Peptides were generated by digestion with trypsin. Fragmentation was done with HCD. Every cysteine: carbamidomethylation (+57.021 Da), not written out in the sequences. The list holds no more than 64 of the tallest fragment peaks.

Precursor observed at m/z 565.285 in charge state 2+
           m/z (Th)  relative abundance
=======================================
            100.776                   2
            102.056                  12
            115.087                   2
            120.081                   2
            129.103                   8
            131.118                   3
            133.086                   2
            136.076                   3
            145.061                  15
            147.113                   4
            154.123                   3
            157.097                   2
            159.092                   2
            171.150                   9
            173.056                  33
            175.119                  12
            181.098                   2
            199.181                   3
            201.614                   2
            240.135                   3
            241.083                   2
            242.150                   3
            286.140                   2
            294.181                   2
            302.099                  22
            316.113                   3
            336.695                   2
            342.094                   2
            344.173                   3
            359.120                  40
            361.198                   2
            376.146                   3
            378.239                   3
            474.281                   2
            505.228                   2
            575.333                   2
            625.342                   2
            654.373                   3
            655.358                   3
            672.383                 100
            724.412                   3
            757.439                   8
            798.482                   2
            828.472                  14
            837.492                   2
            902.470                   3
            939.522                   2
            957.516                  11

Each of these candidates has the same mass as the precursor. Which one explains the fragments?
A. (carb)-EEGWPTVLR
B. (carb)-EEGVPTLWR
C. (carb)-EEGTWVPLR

Answer: B, (carb)-EEGVPTLWR. In terms of matched b and y ions, the counts are 6 for A, 11 for B and 6 for C.

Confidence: high, 90%
Fragment assignments:
immonium E	102.06
int. GV-CO	129.10
a1+	145.06
int. GV	157.10
immonium W	159.09
b1+	173.06
y1+	175.12
int. EGV	286.14
b2+	302.10
y5++	336.70
y2-NH3+	344.17
b3+	359.12
y2+	361.20
y3+	474.28
y4+	575.33
y5-H2O+	654.37
y5-NH3+	655.36
y5+	672.38
y7+	828.47
y8+	957.52